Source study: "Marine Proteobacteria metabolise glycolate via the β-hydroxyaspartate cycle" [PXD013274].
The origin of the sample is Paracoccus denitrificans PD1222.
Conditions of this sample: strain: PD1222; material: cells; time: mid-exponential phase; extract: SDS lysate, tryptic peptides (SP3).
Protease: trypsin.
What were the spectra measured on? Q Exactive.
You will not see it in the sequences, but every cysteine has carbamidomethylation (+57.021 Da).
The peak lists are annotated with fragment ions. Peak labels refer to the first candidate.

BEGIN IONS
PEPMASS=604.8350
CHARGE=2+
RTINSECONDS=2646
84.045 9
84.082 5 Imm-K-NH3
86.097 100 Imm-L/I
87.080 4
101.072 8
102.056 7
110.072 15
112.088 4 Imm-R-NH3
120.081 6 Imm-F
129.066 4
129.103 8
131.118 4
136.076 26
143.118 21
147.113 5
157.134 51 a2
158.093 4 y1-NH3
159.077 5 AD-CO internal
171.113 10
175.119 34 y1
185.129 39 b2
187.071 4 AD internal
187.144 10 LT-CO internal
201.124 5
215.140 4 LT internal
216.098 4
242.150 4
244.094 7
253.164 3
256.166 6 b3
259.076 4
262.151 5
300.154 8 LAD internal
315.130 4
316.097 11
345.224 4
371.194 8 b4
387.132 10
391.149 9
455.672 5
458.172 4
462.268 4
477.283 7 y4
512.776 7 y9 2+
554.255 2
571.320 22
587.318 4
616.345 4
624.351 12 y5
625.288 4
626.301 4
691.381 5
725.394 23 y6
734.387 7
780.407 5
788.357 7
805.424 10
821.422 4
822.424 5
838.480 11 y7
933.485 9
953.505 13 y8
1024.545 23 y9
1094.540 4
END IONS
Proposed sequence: ALADLTFSSKR
Assignment confidence: 99%
Other candidates: -
Elemental formula: C53H89N15O17 | Calculated monoisotopic mass: 1207.6561 Da | Precursor error: -0.5 ppm | Matched intensity: 56% | Bonds covered: 7 of 10 | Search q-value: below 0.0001 | Protein: Large ribosomal subunit protein uL22 (rplV, A1B032) | Organism: Paracoccus denitrificans